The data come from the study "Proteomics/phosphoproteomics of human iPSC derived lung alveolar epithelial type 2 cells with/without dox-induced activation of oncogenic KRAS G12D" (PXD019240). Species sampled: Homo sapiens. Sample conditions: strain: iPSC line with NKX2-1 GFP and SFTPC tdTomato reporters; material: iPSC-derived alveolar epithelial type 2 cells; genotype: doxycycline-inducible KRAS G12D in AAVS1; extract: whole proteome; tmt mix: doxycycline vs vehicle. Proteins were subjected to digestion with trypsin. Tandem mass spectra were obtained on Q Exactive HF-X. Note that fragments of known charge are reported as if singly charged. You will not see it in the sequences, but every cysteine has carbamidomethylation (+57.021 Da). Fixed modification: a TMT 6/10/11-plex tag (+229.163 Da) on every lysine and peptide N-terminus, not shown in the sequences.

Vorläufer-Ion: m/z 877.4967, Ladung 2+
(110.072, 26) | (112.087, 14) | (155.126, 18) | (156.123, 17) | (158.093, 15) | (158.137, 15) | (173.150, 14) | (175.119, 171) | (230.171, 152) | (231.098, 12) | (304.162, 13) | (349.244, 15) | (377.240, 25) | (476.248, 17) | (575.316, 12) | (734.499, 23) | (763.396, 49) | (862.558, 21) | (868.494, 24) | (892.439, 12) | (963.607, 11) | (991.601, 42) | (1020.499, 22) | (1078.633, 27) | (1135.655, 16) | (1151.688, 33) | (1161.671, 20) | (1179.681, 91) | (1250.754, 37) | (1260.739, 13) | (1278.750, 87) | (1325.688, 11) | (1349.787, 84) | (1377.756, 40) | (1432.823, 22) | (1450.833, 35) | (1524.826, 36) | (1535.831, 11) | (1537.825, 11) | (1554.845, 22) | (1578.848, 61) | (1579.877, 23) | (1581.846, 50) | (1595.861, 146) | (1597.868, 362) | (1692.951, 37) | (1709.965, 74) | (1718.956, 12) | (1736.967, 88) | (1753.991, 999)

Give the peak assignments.
175.119 → y1 +R
304.162 → y2 +E
476.248 → y4 +AT
575.316 → y5 +V
763.396 → y7 +ST
892.439 → y8 +E
1020.499 → y9 +Q
1377.756 → y10 +K
377.240 → b1 +F
734.499 → b2 +K
862.558 → b3 +Q
991.601 → b4 +E
1078.633 → b5 +S
1179.681 → b6 +T
1278.750 → b7 +V
1349.787 → b8 +A
1450.833 → b9 +T
1579.877 → b10 +E
158.093 → y1-17
1161.671 → b6-18
1260.739 → b7-18
1432.823 → b9-18
349.244 → a1
963.607 → a4
1151.688 → a6
1250.754 → a7
868.494 → precursor-18^2+
1753.991 → precursor
112.087 → immonium R-17
230.171 → tag ion

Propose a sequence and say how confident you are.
{"FKQESTVATER": 0.99}

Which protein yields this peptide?
Pinin (PNN, Q9H307), residues 156 to 166.